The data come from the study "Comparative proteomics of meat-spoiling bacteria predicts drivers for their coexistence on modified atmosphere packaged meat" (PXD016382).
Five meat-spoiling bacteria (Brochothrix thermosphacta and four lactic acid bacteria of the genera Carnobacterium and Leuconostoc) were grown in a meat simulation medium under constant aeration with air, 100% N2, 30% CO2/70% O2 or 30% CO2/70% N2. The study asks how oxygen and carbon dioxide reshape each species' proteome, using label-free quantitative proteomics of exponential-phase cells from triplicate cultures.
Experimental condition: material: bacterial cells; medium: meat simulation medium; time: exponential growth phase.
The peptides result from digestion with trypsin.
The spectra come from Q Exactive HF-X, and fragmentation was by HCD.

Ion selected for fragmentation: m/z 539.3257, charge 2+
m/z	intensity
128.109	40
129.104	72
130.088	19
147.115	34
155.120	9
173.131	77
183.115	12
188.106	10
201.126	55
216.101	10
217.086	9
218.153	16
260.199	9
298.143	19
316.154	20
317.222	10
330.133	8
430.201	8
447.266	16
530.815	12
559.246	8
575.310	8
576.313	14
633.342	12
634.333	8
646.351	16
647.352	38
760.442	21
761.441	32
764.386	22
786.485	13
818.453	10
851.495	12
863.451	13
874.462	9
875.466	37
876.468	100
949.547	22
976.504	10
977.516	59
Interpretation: KYENVLAIK - fairly confident
Formula: C50H84N12O14
Backbone bonds with an ion: 5 of 8
Neutral mass: 1076.637 Da
Order not fixed by the main ion series: E3-V5, L6-A7
Peak labels: y1-18 (129.104), y1-17 (130.088), y1 (147.115), y2 (260.199), prec-17^2+ (530.815), b5 (634.333), y7 (786.485), b7 (818.453), y8 (949.547)
Further peaks fit a co-eluting peptide: VTDLAEEVAK, charge 2, m/z 537.79; its peaks: b2 (201.126), y2 (218.153), b3 (316.154), y3 (317.222), y5 (575.310), y6 (646.351), y8 (874.462)